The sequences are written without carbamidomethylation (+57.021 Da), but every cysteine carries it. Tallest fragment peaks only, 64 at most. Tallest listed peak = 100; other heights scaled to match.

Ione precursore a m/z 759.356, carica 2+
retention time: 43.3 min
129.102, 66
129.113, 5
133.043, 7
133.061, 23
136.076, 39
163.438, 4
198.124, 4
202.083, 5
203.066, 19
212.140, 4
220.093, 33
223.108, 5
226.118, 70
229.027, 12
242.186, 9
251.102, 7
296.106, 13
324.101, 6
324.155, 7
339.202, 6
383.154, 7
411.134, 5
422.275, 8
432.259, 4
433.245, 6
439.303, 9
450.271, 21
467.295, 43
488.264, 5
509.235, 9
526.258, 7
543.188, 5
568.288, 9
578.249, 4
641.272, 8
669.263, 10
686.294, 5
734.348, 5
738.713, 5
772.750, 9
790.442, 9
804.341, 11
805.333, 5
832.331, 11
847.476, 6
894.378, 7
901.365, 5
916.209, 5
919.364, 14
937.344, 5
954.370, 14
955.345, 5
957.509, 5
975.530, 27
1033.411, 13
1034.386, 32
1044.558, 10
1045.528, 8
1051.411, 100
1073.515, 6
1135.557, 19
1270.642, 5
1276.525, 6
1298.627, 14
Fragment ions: y1 (133.061); y2 (220.093); y3 (383.154); y4 (543.188); y8 (954.370); y9 (1051.411); y11 (1276.525); b2 (242.186); b4 (467.295); b7 (790.442); b8 (847.476); b9 (975.530); b9^2 (488.264); b10 (1135.557); b10^2 (568.288); b11 (1298.627); y2-H2O (202.083); y2-NH3 (203.066); y8-NH3 (937.344); y9-H2O (1033.411); y9-NH3 (1034.386); b4-NH3 (450.271); b9-H2O (957.509); a4 (439.303); internal-PQ-CO (198.124); internal-YS-CO (223.108); internal-PQ (226.118); internal-YS (251.102); internal-CY-CO (296.106); internal-CY (324.101); internal-PPE (324.155); internal-LPQ (339.202); internal-CYS (411.134); internal-PPEGQ (509.235); internal-PPEGQC (669.263); imm(C(cam)) (133.043); imm(Y) (136.076)
Interpretation: KLPQPPEGQCYSN
Probability correct: 0.99
Modified residues: only the fixed ones; Monoisotopic mass: 1516.6980 Da; Cleavages seen: 9 of 12; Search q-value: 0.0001; Protein's organism: Homo sapiens; Order not fixed by the main ion series: K1-L2, P3-Q4, P6-E7

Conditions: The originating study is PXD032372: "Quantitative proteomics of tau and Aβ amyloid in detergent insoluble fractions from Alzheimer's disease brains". Sample species: Homo sapiens. Conditions of this sample: material: frontal cortex; clinical group: Alzheimer's disease. Cleavage enzyme: Lys-N. The instrument was Orbitrap Eclipse, and the fragmentation method was HCD.